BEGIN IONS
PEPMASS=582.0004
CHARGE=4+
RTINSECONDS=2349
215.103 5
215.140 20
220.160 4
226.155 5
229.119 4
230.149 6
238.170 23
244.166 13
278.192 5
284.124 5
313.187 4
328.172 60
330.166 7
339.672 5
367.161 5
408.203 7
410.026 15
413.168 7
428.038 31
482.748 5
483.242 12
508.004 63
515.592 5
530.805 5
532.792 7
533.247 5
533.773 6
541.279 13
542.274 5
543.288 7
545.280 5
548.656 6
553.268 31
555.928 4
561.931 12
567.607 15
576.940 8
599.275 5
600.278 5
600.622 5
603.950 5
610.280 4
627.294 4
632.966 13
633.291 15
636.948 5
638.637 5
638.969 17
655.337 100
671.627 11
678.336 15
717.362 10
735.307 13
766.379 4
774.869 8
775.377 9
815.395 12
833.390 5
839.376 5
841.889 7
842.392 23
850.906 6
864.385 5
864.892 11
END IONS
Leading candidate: TLDVS[Phospho]T[Phospho]DEEDK[Label:2H(4)]IHHSSESK[Label:2H(4)] (confidence 0.98)
Molecular formula: C88H135[2H]8N25O44P2 | Calculated mass: 2323.9698 Da | Intensity explained: 18% | Bond coverage: 9 of 18 | Organism: Homo sapiens
Peak annotations: {"b2": 215.140, "y2-H2O": 220.160, "y2": 238.170, "b3": 330.166, "y6++": 339.672, "y7++": 408.203, "y9++": 530.805, "y5": 541.279, "y6": 678.336, "y12++": 717.362, "y13++": 774.869, "y13++ iso1": 775.377, "y7": 815.395}

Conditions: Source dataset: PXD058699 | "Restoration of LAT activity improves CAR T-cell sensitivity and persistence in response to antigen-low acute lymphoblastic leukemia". Species sampled: Homo sapiens. Sample details: strain: Jurkat (CD22BBz CAR clone) co-incubated with NALM6; material: cells; time: 15 min co-incubation; extract: phosphopeptides (TiO2 and Fe-NTA enrichment); fraction: high pH fraction 6. The proteins underwent trypsin digestion. Instrument = Q Exactive HF-X; fragmentation = HCD.